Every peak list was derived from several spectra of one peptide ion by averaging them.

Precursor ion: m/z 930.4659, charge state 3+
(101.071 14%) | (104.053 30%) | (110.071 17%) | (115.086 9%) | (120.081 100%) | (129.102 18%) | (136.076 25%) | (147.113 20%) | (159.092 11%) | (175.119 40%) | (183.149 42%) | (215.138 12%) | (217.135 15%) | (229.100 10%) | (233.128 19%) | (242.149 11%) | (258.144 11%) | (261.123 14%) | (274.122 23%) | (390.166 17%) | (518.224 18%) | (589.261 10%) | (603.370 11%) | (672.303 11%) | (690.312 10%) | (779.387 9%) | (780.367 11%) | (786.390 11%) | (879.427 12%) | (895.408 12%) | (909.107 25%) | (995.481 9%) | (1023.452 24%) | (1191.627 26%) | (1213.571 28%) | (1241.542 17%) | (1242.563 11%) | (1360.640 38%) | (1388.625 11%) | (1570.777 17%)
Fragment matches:
- y(1) +K, 147.11
- y(5), 603.37
- y(10), 1191.63
- b(3) +AAM, 274.12
- b(10), 1023.45
- b(13) +FAF, 1388.63
- y(1)-H2O, 129.10
- y(2)-H2O, 258.14
- a(2), 115.09
- a(13), 1360.64
- int(TL), 215.14
- int(PY-CO), 233.13
- int(LQ), 242.15
- int(PY), 261.12
- int(PYE), 390.17
- int(PYEQ), 518.22
- int(PYEQA), 589.26
- int(PYEQAT), 690.31
- imm Q, 101.07
- imm M, 104.05
- imm F, 120.08
- imm Y, 136.08
First choice: AAMLQTGEAQFAFPIPYEQATLLEK + a sodium ion in place of a proton (+21.982 Da) (site open) (90%)
Organism: Escherichia coli

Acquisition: Derived from Escherichia coli. Fragmentation: HCD.